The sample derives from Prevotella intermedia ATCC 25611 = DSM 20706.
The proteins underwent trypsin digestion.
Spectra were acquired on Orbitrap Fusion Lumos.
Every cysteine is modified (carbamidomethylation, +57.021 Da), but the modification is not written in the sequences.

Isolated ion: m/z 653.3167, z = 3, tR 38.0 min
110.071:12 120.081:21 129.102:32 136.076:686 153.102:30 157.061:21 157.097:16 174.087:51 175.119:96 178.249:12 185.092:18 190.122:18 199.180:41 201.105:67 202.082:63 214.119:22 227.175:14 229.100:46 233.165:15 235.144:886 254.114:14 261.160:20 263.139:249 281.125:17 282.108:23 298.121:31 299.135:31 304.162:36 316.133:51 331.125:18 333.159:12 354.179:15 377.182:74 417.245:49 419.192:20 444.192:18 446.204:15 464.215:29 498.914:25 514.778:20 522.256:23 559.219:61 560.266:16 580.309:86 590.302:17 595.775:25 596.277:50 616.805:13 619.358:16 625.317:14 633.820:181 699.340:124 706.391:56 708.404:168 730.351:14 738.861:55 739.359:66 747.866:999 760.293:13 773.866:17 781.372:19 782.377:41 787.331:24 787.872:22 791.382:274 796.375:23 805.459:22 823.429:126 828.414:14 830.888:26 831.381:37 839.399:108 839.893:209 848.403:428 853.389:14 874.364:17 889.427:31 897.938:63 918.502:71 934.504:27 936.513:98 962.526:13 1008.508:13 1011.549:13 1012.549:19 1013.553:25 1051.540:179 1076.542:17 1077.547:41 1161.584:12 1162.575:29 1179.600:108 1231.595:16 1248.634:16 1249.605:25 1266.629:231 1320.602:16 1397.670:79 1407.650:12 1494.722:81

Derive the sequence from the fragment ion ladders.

Converting the precursor at m/z 653.3167 (3+) to neutral mass gives 1956.928 Da.

y-ion series, C-terminus onward, starting at 19.018 (water plus a proton):
y1 175.119: +156.101 = R
y2 304.162: +129.043 = E
y3 417.245: +113.083 = L/I
y4 580.309: +163.064 = Y
y5 708.404: +128.095 = K
y6 823.429: +115.025 = D
y7 936.513: +113.084 = L/I
y8 1051.540: +115.027 = D
y9 1179.600: +128.060 = Q
y10 1266.629: +87.029 = S
y11 1397.670: +131.041 = M
y12 1494.722: +97.052 = P
Between the last y ion and the whole peptide (MH+): 463.21 = residues not identified by this step

b ladder, starting at 1.007 for a proton, read from the N-terminus:
b2 263.139: +262.132 = a gap (could be V + Y, in either order)
b3 377.182: +114.043 = N
b4 464.215: +87.033 = S

From these steps alone: {262.132}NSPMSQDLDKYLER. L stands for leucine or isoleucine, which have the same mass.

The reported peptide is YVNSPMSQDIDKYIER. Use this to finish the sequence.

The gap of 262.132 is YV, calculated 262.132.
Whole peptide: calculated 1956.925 Da, measured 1956.928.

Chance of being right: 99%
Explained peaks:
  175.119 y1
  304.162 y2
  417.245 y3
  580.309 y4
  708.404 y5
  823.429 y6
  936.513 y7
  1051.540 y8
  1179.600 y9
  590.302 y9++
  1266.629 y10
  633.820 y10++
  1397.670 y11
  699.340 y11++
  1494.722 y12
  747.866 y12++
  791.382 y13++
  848.403 y14++
  897.938 y15++
  263.139 b2
  377.182 b3
  464.215 b4
  918.502 y7-H2O
  1161.584 y9-H2O
  1162.575 y9-NH3
  1249.605 y10-NH3
  738.861 y12-H2O++
  739.359 y12-NH3++
  782.377 y13-H2O++
  839.399 y14-H2O++
  839.893 y14-NH3++
  889.427 y15-NH3++
  446.204 b4-H2O
  235.144 a2
  157.097 SP-CO internal
  174.087 NS-CO internal
  185.092 SP internal
  201.105 PM-CO internal
  202.082 NS internal
  214.119 VN internal
  229.100 PM internal
  281.125 NSP-H2O internal
  298.121 SPM-H2O internal
  299.135 NSP internal
  316.133 SPM internal
  331.125 SQD internal
  444.192 PMSQ internal
  559.219 PMSQD internal
  136.076 imm. Y
Looks chimeric with: AGDEEVSSILMR, charge 2, m/z 653.82; its peaks: y5 619.358, y6 706.391, y7 805.459, y8 934.504